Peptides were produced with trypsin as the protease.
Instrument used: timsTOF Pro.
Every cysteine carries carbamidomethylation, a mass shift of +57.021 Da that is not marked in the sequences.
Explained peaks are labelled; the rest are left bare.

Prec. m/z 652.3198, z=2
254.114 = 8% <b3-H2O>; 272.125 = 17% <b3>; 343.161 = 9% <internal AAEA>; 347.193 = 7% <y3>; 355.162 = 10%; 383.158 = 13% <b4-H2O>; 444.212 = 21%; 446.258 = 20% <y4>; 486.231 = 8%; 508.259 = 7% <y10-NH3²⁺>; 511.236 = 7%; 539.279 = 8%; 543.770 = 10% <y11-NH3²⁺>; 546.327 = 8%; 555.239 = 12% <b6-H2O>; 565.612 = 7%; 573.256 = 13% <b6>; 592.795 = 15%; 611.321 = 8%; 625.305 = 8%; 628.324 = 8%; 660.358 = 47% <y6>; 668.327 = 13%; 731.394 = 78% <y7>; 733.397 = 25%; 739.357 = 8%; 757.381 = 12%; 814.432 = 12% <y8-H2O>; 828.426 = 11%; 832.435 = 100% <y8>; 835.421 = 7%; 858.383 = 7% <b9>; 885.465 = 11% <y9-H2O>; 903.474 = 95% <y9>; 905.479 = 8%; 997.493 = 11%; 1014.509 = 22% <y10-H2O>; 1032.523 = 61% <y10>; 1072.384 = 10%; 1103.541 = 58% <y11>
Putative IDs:
* EAAEATADVVAEK (99%)
Molecular formula: C54H90N14O23 | Mass error: -4.0 ppm | Share of listed intensity explained: 74% | Bond coverage: 8 of 12 | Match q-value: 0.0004 | Observed mass: 1302.625 Da